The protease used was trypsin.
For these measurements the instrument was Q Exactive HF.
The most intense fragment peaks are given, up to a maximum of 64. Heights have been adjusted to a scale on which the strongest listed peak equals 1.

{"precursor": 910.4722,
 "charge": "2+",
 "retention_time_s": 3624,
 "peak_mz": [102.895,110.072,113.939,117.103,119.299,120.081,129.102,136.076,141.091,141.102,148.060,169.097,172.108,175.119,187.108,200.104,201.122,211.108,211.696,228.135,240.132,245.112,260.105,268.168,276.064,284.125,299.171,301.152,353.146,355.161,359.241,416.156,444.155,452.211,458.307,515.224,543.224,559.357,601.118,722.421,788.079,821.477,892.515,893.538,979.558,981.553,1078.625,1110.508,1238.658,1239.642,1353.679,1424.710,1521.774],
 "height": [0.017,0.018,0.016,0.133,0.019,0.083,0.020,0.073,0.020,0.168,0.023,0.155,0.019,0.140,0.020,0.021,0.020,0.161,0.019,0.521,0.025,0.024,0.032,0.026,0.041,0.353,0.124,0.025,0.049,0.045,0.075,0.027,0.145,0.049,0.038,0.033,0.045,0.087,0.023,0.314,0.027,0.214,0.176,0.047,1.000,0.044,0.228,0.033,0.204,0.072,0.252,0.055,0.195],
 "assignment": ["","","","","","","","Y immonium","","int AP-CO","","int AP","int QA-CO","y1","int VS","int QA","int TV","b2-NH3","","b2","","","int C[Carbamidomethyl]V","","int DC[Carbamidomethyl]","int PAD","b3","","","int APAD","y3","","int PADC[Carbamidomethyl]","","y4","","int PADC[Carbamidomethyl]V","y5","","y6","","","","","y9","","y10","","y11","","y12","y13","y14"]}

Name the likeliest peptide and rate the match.
VQAPADC[Carbamidomethyl]VSAVYTVLAR
Reliability: 99%
Next best: none

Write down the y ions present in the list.
y1, y3, y4, y5, y6, y9, y10, y11, y12, y13 and y14.

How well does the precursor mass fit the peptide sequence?
m/z calculated: 910.4722. Resulting error: 0.0 ppm.